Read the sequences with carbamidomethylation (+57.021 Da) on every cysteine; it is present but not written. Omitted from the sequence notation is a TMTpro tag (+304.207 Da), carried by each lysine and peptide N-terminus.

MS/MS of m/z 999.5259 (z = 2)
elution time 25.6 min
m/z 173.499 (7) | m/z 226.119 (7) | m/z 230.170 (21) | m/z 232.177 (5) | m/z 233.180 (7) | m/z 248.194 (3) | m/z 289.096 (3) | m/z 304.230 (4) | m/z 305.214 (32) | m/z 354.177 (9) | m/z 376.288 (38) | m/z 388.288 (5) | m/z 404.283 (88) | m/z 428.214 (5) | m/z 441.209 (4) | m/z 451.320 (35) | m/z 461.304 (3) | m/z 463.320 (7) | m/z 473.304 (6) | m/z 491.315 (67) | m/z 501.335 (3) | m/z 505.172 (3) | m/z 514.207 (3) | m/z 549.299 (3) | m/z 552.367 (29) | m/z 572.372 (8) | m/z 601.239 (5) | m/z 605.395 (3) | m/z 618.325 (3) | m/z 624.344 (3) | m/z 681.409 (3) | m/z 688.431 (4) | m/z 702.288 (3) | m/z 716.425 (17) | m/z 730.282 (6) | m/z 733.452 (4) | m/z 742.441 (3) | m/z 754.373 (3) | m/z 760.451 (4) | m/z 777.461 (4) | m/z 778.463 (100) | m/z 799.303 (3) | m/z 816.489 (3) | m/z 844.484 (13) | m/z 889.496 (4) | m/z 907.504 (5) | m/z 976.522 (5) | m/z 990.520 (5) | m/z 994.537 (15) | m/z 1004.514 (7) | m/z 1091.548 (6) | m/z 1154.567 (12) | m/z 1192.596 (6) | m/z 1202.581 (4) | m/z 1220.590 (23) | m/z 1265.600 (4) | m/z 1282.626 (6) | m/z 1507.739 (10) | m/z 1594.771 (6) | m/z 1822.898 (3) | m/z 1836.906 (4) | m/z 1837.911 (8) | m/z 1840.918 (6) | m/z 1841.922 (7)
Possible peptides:
1) VSPQQCSEPETK	99%
Chemical formula: C72[13C]14H142N18[15N]4O29S
Species: Rattus norvegicus
Order taken from the database: P3-Q4
Peak assignments:
ion	m/z
y1	451.320
y2	552.367
y3	681.409
y4	778.463
y5	907.504
y6	994.537
y7	1154.567
y8	1282.626
y10	1507.739
y10++	754.373
y11	1594.771
b1	404.283
b2	491.315
b4	716.425
b5	844.484
b6	1004.514
b7	1091.548
b8	1220.590
y4-H2O	760.451
y5-H2O	889.496
y6-H2O	976.522
y8-NH3	1265.600
b2-H2O	473.304
b8-H2O	1202.581
a1	376.288
a2	463.320
a4	688.431
a5	816.489
a8	1192.596
prec-H2O++	990.520
internal PQ	226.119
internal QC	289.096
internal PQQ	354.177
internal SPQQ	441.209
internal QCSE	505.172
internal PQQC	514.207
internal PQQCS	601.239
internal PQQCSE	730.282
tag ion	305.214

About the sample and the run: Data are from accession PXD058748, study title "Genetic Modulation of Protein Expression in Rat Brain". The sample analysed here came from Rattus norvegicus. Sample details: material: whole brain. The protease used was trypsin. The peptide ions were fragmented by HCD; the mass spectrometer was Orbitrap Fusion.